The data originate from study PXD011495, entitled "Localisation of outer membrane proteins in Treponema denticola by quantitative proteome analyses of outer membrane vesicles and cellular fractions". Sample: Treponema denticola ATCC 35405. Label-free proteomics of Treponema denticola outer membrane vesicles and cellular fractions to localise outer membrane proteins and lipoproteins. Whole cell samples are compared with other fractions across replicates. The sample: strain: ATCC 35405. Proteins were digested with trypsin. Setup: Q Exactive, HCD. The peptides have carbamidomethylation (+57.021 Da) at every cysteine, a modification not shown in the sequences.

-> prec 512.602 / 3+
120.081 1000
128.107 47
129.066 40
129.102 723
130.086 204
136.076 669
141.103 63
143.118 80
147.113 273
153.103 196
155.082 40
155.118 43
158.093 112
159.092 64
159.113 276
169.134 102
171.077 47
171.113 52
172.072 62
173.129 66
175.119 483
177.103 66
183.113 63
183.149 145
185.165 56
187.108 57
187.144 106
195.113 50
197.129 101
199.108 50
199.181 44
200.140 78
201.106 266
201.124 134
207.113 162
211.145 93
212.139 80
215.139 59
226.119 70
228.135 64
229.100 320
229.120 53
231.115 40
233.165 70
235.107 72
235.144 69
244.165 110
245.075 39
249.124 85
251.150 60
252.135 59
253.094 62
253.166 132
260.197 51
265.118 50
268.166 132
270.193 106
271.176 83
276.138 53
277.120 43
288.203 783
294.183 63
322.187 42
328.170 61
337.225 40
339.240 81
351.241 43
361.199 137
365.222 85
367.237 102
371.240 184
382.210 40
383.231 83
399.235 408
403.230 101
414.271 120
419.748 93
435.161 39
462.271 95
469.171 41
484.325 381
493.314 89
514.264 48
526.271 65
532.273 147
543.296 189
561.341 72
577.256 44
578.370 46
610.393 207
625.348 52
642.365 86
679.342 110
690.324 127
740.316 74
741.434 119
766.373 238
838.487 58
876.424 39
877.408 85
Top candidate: KM[Oxidation]PIGVQSFEDLR (0.99)
Modified residues: oxidation on M2 | Bond coverage: 9 of 12 | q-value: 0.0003 | Source protein: AAA-ATPase-like domain-containing protein (TDE_2519, Q73JW8) | Location: 6-18 | Neutral mass: 1534.784 Da
Fragment assignments:
mz,ion
120.081,imm F
288.203,y2+
175.119,y1+
766.373,y6+
543.296,b5+
532.273,y4+
268.166,int. PIG
158.093,y1-NH3+
679.342,y5+
270.193,y2-H2O+
367.237,int. PIGV
403.230,y3+
642.365,b6+
877.408,y7-NH3+
271.176,y2-NH3+
212.139,b2-CH4SO+
526.271,b5-NH3+
276.138,b2+
514.264,y4-H2O+
578.370,b6-CH4SO+
876.424,y7-H2O+